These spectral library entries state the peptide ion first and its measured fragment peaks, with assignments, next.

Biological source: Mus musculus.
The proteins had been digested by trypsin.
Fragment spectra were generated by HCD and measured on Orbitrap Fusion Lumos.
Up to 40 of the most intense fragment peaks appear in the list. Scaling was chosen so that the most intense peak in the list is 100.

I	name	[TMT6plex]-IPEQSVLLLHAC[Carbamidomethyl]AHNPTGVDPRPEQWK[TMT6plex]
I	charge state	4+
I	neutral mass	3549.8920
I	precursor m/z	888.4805
peak_mz	Intensity	assignment
178.200	4
230.170	16	cleaved tag
252.109	2	internal HN
254.161	6	internal PR
315.259	9	a1
343.254	12	b1
355.161	4	internal PEQ
376.276	3	y1
383.719	2
433.253	2
480.257	2	internal PRPE
562.356	2	y2
569.350	2	b3
584.834	3
585.335	100	y7^2
680.413	2	b10^2
690.413	3	y3
691.273	2
711.186	3
711.387	2
766.430	2	b5-H2O
784.440	4	b5
795.948	3	b12^2
812.404	2
819.944	3	y12^2
883.508	7	b6
916.509	14	y5
952.394	2
957.017	5	b15^2
996.592	9	b7
1011.537	3
1012.535	8
1015.544	7
1023.431	2
1109.677	8	b8
1160.490	4
1169.662	21	y7
1191.625	4	b20^2
1222.761	9	b9
1570.779	2
Confidence in the match: near certain, 99%

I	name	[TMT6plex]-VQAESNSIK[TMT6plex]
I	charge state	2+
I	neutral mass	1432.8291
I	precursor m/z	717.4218
peak_mz	Intensity	assignment
178.200	12
230.170	100	cleaved tag
248.181	16
289.162	16
301.244	31	a1
329.239	39	b1
376.276	52	y1
445.753	15
457.298	39	b2
489.360	16	y2
517.311	21
528.335	20	b3
550.810	12
576.393	17	y3
587.353	20
629.383	10	a4
657.378	33	b4
690.436	12	y4
708.910	18	prec-NH3^2
744.410	13	b5
777.468	30	y5
858.453	20	b6
890.499	14
906.509	18	y6
909.370	10
917.489	9	a7
927.473	10	b7-H2O
945.485	36	b7
977.547	30	y7
1022.454	8
1058.569	17	b8
1076.579	9
1088.579	15	y8-NH3
1105.606	37	y8
1204.673	19
1261.701	17
1275.711	25
1276.711	37
1278.722	43
1279.719	63
Confidence in the match: near certain, 99%

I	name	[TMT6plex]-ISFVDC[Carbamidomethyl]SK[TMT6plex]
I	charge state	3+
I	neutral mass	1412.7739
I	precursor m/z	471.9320
peak_mz	Intensity	assignment
120.081	14	imm F
133.043	11	imm C(cam)
133.061	9
159.076	2
178.201	2
185.056	2
215.103	3	internal VD
215.155	2
223.152	2	y2-H2O^2
230.170	36	cleaved tag
248.070	2	internal C[Carbamidomethyl]S
257.663	4
276.065	2	internal DC[Carbamidomethyl]
315.260	13	a1
343.255	24	b1
376.276	46	y1
386.297	3
400.276	2
402.292	7	a2
412.276	15	b2-H2O
430.287	84	b2
445.298	4	y2-H2O
463.308	75	y2
514.319	5
531.350	6
547.345	4
549.361	50	a3
559.345	23	b3-H2O
577.355	100	b3
605.328	2	y3-H2O
606.313	2	y3-NH3
623.339	29	y3
629.346	4
648.428	8	a4
676.424	17	b4
719.466	2
720.355	8	y4-H2O
738.366	23	y4
791.450	21	b5
860.472	2
Confidence in the match: near certain, 99%

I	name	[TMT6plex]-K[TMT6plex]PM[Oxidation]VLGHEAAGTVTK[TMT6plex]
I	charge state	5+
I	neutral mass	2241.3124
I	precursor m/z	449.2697
peak_mz	Intensity	assignment
167.093	7
230.170	21	cleaved tag
280.220	9
294.218	12	b1^2
376.276	69	y1
382.590	12
384.263	5
391.922	8
403.923	37
406.792	7
413.255	26	b7^3
416.262	8	b3^2
419.800	7
433.797	9
434.936	19
446.938	12
451.799	8
456.269	47	b8^3
458.615	14
465.796	11	b4^2
477.324	100	y2
479.948	25	b9^3
487.308	4
490.339	12
503.627	6	b10^3
508.341	4
518.850	46
522.338	20	b5^2
522.634	5	b11^3
550.313	4
550.849	69	b6^2
558.381	4	y3-H2O
573.382	16
587.380	14
587.428	9	b1
605.381	16
619.378	31	b7^2
651.901	8
683.900	7	b8^2
1036.691	7	b6-CH4SO
Confidence in the match: near certain, 99%

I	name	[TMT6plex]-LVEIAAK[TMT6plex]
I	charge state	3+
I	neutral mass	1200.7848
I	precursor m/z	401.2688
peak_mz	Intensity	assignment
143.081	1	internal AA
157.134	1
163.075	1
173.150	2
176.160	1
178.202	4
186.153	1
188.160	1
197.128	1
230.170	35	cleaved tag
315.259	17	a1
331.254	1
342.270	2
343.254	51	b1
359.250	1	y1-NH3
376.276	40	y1
414.328	9	a2
441.339	3
442.323	52	b2
447.313	52	y2
518.350	30	y3
527.375	1
543.370	24	a3
570.306	5
570.557	6
571.365	100	b3
631.434	1	y4
638.444	2
656.454	5	a4
684.449	10	b4
755.486	1	b5
Confidence in the match: near certain, 99%